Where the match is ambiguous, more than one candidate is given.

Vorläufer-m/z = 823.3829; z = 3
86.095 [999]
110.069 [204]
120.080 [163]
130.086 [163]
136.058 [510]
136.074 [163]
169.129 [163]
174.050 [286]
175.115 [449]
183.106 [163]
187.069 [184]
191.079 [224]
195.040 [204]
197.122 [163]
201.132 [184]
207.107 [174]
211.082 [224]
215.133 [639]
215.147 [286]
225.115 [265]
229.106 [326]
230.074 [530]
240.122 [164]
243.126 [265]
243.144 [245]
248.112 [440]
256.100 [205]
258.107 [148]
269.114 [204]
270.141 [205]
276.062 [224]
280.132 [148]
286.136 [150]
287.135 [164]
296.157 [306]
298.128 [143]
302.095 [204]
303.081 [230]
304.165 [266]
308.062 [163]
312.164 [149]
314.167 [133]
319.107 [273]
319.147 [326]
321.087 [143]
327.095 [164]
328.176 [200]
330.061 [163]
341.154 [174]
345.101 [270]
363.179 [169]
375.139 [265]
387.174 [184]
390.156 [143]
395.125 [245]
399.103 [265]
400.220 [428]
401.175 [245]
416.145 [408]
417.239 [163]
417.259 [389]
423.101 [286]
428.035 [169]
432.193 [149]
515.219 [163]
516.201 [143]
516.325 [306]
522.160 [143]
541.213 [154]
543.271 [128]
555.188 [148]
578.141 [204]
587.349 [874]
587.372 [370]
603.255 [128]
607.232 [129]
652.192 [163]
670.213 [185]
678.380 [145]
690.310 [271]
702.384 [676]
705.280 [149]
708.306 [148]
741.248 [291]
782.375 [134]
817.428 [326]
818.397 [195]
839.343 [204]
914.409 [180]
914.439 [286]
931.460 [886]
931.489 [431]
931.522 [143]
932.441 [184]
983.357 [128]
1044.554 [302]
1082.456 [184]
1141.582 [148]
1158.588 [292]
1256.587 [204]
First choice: ELAGW[+3.9949]M[+15.9949]C[+57.0215]DVLDNINDDAVIER
Confidence: low
Alternative assignments: n/a
Annotated peaks: 86.095 imm L/I; 931.460 y8+; 587.349 y5+; 702.384 y6+; 400.220 y3-NH3+; 416.145 internal-NDDA; 296.157 b3-H2O+; 1158.588 y10+; 423.101 internal-M[+15.9949]C[+57.0215]D; 304.165 y2+; 1256.587 y11-NH3+; 914.409 y8-NH3+; 287.135 y2-NH3+; 417.239 y3+; 708.306 b6+; 314.167 b3+; 983.357 b8+

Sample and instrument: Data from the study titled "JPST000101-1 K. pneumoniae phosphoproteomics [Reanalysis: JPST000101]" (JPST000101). Taxonomy: Klebsiella pneumoniae. Experimental condition: extract: phosphopeptide enrichment. The protease here was trypsin. Instrument for these spectra: TripleTOF 5600.